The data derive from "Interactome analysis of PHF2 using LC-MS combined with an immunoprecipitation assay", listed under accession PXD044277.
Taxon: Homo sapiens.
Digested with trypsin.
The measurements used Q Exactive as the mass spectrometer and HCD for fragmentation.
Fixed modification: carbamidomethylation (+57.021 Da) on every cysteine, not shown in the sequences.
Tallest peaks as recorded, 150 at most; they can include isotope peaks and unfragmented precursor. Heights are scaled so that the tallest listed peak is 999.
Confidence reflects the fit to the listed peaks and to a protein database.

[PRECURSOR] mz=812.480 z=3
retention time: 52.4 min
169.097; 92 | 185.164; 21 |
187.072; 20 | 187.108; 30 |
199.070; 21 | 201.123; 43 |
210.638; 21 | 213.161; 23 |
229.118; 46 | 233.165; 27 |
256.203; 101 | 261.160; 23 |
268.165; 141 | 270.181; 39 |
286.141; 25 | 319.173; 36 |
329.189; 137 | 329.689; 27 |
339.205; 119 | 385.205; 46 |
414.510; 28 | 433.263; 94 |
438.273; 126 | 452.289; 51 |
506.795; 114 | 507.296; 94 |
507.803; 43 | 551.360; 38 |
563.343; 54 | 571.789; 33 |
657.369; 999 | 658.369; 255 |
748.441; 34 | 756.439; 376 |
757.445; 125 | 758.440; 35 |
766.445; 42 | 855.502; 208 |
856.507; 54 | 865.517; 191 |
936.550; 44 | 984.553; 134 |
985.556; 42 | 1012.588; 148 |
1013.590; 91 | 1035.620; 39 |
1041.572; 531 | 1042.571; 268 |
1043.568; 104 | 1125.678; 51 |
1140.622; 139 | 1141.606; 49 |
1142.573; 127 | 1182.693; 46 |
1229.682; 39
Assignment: AVPAVLGSAGLVFLVGEVVPAAVSGR (90%)
Modifications: none
Formula: C112H187N29O31
Intensity explained: 76%
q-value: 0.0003
Source protein: Metal transporter CNNM3 (CNNM3, Q8NE01)
Location: 221-246
Taxon: Homo sapiens
Observed mass: 2434.418 Da
Order taken from the database: A1-P3, G7-A9, G10-L11, P20-V23, S24-R26
Identified fragments: y3 = 319.173, y7 = 657.369, y7^2 = 329.189, y8 = 756.439, y9 = 855.502, y10 = 984.553, y11 = 1041.572, y12 = 1140.622, b3 = 268.165, b4 = 339.205, b5 = 438.273, b6 = 551.360, b9 = 766.445, b11 = 936.550, b12 = 1035.620, b13 = 1182.693, b9-H2O = 748.441, int PA = 169.097, int VL-CO = 185.164, int GE = 187.072, int VS = 187.108, int EV-CO = 201.123, int VL = 213.161, int EV = 229.118, int FL-CO = 233.165, int FL = 261.160, int VLG = 270.181, int VGE = 286.141, y7^2 iso1 = 329.689, y7 iso1 = 658.369, y8 iso1 = 757.445, y9 iso1 = 856.507, y10 iso1 = 985.556, y11 iso1 = 1042.571, y11 iso2 = 1043.568